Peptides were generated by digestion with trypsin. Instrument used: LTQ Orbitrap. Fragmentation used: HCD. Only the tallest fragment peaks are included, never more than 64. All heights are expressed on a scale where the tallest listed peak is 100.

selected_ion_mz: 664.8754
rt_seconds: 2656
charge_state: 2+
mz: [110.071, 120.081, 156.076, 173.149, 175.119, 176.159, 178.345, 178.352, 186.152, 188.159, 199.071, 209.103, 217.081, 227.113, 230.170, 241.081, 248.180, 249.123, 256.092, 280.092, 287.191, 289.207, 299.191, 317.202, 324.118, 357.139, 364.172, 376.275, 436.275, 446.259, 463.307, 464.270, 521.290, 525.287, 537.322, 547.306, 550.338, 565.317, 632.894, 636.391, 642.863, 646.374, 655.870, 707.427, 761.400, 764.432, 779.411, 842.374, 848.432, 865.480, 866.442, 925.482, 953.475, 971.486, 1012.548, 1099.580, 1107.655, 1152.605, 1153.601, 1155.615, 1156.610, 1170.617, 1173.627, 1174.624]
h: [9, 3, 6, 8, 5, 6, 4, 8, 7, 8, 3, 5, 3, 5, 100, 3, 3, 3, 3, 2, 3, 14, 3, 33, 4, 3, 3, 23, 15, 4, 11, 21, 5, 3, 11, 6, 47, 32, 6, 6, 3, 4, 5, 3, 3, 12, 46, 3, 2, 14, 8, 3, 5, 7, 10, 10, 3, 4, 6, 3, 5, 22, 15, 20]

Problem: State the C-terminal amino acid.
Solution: K, lysine.

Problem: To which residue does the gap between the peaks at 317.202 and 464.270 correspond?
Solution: A residue mass of 147.068, that of phenylalanine (F), matches the observed gap of 147.068.

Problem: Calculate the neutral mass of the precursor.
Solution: 1327.736 Da, i.e. (m/z − 1.00728) × 2.

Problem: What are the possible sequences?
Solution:
- [TMT6plex]-SFTVDSSK[TMT6plex] (99%)

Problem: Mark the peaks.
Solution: {"376.275": "y1", "463.307": "y2", "550.338": "y3", "764.432": "y5", "865.480": "y6", "1012.548": "y7", "317.202": "b1", "464.270": "b2", "565.317": "b3", "779.411": "b5", "866.442": "b6", "953.475": "b7", "446.259": "b2-H2O", "547.306": "b3-H2O", "646.374": "b4-H2O", "761.400": "b5-H2O", "848.432": "b6-H2O", "289.207": "a1", "436.275": "a2", "537.322": "a3", "925.482": "a7", "655.870": "prec-H2O²⁺", "249.123": "int. FT", "120.081": "imm. F", "230.170": "cleaved tag"}